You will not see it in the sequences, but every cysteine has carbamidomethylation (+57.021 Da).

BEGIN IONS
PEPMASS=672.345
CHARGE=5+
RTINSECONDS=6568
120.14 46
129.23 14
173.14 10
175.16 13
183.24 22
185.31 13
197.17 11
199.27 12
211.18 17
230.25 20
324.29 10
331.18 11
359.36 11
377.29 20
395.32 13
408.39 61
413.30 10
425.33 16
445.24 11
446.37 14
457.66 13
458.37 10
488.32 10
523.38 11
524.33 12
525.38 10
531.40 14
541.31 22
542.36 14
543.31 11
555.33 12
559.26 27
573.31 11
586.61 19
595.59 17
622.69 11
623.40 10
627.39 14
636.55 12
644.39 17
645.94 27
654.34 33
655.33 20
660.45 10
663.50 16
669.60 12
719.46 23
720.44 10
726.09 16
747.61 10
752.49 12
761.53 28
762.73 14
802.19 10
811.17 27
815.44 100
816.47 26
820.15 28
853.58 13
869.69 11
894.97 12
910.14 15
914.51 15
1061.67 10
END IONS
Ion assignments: 175.16 is y1 | 425.33 is y3 | 524.33 is y4 | 815.44 is y7 | 914.51 is y8 | 1061.67 is y9 | 595.59 is y10^2 | 820.15 is y14^2 | 869.69 is y15^2 | 173.14 is b2 | 230.25 is b3 | 377.29 is b4 | 669.60 is b13^2 | 726.09 is b14^2 | 761.53 is b15^2 | 811.17 is b16^2 | 644.39 is y5-NH3 | 408.39 is y7^2 or y3-NH3 | 120.14 is imm(F) | 816.47 is y7 13C
Peptide matches: {"ATGM(+15.99)TDSDFGKPIIAVVNSFTQFVPGHVHLR": "99%"}
Bond coverage: 15 of 30
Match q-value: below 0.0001
Precursor neutral mass: 3356.689 Da
Stretches of unproven order: A1-T2, T5-I13, N18-T21, P25-H27, H29-L30

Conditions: Sample conditions: organism: Salmonella enterica serovar Typhimurium; material: cells; medium: M9CA medium with glucose. The digest was prepared with trypsin. Data acquired on Orbitrap Fusion Lumos. Fragment tolerance: 0.5 m/z.